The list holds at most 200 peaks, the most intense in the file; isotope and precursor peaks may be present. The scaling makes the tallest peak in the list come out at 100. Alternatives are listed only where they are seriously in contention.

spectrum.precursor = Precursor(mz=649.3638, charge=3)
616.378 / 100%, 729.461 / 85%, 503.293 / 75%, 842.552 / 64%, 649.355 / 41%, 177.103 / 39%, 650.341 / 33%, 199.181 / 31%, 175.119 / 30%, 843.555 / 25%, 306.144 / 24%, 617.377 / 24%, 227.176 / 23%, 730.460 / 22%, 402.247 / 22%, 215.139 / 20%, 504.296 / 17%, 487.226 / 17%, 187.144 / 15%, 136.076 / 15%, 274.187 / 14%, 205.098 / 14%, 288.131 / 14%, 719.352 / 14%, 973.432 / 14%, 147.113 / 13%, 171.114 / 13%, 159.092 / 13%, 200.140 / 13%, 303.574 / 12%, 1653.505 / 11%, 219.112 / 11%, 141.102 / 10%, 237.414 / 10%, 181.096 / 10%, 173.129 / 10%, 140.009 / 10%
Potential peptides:
1. GFTLNDAANSLLIITQVR (99%)
Mods: none | Molecular formula: C86H144N24O27 | Monoisotopic mass: 1945.0633 Da | Error: +3.2 ppm | Cleavages seen: 9 of 17 | Protein match: Leucine-rich PPR motif-containing protein, mitochondrial (LRPPRC, A0AAA9SR44) | Order not shown by the fragments: G1-F2, L4-L11
Explained peaks: y5 = 616.378, y6 = 729.461, y4 = 503.293, y7 = 842.552, a2 = 177.103, int LL-CO = 199.181, y1 = 175.119, y7 iso1 = 843.555, b3 = 306.144, y5 iso1 = 617.377, int LL = 227.176, y6 iso1 = 730.460, y3 = 402.247, int TL = 215.139, y4 iso1 = 504.296, int TL-CO = 187.144, y2 = 274.187, b2 = 205.098, b3-H2O = 288.131, b10-H2O = 973.432

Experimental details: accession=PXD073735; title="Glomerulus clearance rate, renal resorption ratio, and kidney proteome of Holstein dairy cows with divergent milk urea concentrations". The specimen is from Bos taurus. The protease here was trypsin. Mass spectrometer used: Q Exactive HF.